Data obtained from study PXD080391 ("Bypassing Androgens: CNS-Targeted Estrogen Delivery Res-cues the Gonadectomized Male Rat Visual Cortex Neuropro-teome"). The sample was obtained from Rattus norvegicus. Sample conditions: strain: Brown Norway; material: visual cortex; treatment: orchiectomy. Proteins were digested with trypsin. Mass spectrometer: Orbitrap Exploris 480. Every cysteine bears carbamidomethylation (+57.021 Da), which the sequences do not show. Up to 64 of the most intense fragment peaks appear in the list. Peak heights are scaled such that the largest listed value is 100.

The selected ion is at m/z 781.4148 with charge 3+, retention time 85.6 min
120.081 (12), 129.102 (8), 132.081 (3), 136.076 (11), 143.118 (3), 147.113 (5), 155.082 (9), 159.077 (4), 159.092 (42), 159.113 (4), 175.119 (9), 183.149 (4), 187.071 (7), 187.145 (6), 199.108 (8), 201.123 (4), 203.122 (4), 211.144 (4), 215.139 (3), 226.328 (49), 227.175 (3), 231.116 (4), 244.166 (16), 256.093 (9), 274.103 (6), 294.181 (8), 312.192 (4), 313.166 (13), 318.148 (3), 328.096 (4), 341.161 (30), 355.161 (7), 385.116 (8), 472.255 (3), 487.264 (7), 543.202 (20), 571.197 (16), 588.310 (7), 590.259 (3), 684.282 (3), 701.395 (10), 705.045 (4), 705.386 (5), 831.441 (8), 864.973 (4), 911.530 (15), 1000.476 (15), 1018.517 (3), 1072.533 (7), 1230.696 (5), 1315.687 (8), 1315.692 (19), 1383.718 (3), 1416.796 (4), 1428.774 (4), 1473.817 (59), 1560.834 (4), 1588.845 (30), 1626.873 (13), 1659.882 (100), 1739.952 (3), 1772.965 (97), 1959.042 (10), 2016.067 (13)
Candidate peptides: {"GESVMVLPTLPEEEAKQLFPK": 0.90}
Mods: none
Calculated mass: 2341.2239 Da
Matched intensity: 12%
Backbone bonds with an ion: 8 of 20
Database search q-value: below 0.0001
From protein: Peroxiredoxin-6 (Prdx6, O35244)
Location: 184-204
Organism: Rattus norvegicus
Residues whose order the peaks leave open: G1-E2, V4-V6, P8-T9, P11-F19
Marked peaks:
120.081 12 F immonium
129.102 8 y1-H2O
132.081 3 n/a
136.076 11 n/a
143.118 3 n/a
147.113 5 y1
155.082 9 n/a
159.077 4 a2
159.092 42 n/a
159.113 4 n/a
175.119 9 n/a
183.149 4 n/a
187.071 7 b2
187.145 6 n/a
199.108 8 n/a
201.123 4 n/a
203.122 4 n/a
211.144 4 n/a
215.139 3 n/a
226.328 49 n/a
227.175 3 n/a
231.116 4 n/a
244.166 16 y2
256.093 9 b3-H2O
274.103 6 b3
294.181 8 n/a
312.192 4 n/a
313.166 13 n/a
318.148 3 n/a
328.096 4 n/a
341.161 30 n/a
355.161 7 b4-H2O
385.116 8 n/a
472.255 3 n/a
487.264 7 n/a
543.202 20 n/a
571.197 16 n/a
588.310 7 n/a
590.259 3 n/a
684.282 3 n/a
701.395 10 n/a
705.045 4 n/a
705.386 5 n/a
831.441 8 n/a
864.973 4 n/a
911.530 15 n/a
1000.476 15 n/a
1018.517 3 n/a
1072.533 7 n/a
1230.696 5 n/a
1315.687 8 y11
1315.692 19 n/a
1383.718 3 n/a
1416.796 4 n/a
1428.774 4 y12
1473.817 59 n/a
1560.834 4 n/a
1588.845 30 n/a
1626.873 13 y14
1659.882 100 n/a
1739.952 3 y15
1772.965 97 n/a
1959.042 10 n/a
2016.067 13 n/a